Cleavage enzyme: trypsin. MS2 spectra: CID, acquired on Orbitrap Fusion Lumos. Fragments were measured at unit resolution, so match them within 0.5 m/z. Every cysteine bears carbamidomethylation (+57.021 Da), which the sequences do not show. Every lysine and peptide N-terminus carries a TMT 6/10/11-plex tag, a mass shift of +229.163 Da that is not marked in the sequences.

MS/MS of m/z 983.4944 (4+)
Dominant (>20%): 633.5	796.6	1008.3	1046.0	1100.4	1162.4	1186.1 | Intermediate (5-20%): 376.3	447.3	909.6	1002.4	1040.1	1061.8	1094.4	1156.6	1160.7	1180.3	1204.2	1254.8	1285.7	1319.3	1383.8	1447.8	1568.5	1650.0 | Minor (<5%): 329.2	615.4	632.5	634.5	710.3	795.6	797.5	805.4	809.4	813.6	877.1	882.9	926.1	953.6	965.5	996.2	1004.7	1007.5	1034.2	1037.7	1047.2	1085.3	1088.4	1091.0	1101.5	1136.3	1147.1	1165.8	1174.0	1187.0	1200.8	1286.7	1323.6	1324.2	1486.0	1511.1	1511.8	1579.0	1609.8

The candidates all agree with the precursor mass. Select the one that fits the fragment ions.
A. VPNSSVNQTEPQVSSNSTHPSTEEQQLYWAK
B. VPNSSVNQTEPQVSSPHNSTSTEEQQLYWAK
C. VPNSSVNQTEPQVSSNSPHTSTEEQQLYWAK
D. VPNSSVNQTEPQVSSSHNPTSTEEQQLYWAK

The answer is D. Count of matched b and y ions: 27 for A, 27 for B, 27 for C and 29 for D.

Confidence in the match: 0.99
Peak annotations:
mz,ion
633.5,y3
796.6,y4
1285.7,b10
376.3,y1
447.3,y2
1160.7,b20²⁺
1156.6,b9
1204.2,b21²⁺
1319.3,b23²⁺
1383.8,b24²⁺
909.6,y5
1254.8,b22²⁺
1568.5,b27²⁺
1061.8,b18²⁺
1650.0,b28²⁺
1447.8,b25²⁺
634.5,y3 M+1
797.5,y4 M+1
1511.8,b26²⁺
1037.7,y6
1286.7,b10 M+1
813.6,b6
615.4,y3-H2O
1165.8,y7